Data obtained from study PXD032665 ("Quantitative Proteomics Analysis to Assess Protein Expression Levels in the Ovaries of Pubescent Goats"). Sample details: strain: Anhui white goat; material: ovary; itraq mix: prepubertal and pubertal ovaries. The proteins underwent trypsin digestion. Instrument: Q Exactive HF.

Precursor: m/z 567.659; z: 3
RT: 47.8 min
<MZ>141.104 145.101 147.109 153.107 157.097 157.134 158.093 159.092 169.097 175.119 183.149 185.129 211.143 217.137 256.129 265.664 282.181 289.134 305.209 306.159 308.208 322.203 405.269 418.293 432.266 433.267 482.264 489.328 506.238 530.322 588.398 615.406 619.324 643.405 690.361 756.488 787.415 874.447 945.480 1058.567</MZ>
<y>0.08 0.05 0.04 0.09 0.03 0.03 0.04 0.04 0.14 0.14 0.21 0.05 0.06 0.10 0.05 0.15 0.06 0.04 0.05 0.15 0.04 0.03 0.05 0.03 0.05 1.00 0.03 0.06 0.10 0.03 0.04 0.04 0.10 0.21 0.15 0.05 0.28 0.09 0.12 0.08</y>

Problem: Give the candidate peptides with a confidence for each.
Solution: (itraq8)-QPLLASPALAEMR, very high

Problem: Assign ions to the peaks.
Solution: 157.134 = internal-LA-CO | 158.093 = y1-NH3 | 169.097 = internal-PA | 175.119 = y1 | 183.149 = internal-PL-CO | 185.129 = internal-LA | 211.143 = internal-PL | 256.129 = internal-ASP | 282.181 = internal-PAL | 289.134 = y2-NH3 | 306.159 = y2 | 405.269 = a1 | 433.267 = b1 | 482.264 = internal-PALAE | 506.238 = y4 | 530.322 = b2 | 615.406 = a3 | 619.324 = y5 | 643.405 = b3 | 690.361 = y6 | 756.488 = b4 | 787.415 = y7 | 874.447 = y8 | 945.480 = y9 | 1058.567 = y10

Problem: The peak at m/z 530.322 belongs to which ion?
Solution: It is b2 at m/z 530.322: the first 2 residues (QP), charge 1+.

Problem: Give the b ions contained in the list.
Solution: b1, b2, b3 and b4.

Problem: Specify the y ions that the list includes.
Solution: y1, y2, y4, y5, y6, y7, y8, y9 and y10.

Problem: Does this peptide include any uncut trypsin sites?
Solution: No, none.